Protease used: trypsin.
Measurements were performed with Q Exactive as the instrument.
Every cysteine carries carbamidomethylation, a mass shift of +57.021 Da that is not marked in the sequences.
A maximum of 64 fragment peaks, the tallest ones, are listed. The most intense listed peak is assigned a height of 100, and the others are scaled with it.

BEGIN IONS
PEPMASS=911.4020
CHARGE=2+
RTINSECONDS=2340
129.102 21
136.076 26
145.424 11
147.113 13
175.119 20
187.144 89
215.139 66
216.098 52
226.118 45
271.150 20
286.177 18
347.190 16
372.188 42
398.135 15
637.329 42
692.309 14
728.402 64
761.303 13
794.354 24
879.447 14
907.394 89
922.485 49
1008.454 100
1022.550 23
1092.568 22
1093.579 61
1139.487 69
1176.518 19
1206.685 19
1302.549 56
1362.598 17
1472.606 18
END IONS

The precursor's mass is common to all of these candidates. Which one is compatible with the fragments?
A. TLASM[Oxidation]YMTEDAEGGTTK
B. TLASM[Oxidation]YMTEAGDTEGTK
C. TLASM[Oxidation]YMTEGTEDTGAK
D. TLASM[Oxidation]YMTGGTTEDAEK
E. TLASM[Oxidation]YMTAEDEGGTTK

Answer: D

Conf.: confident
Peak assignments:
147.113 y1
347.190 y3
692.309 y6
907.394 y9
1008.454 y10
1139.487 y11
1302.549 y12
215.139 b2
286.177 b3
129.102 y1-H2O
187.144 a2
216.098 TGG internal
398.135 SM[Oxidation]Y internal
136.076 imm(Y)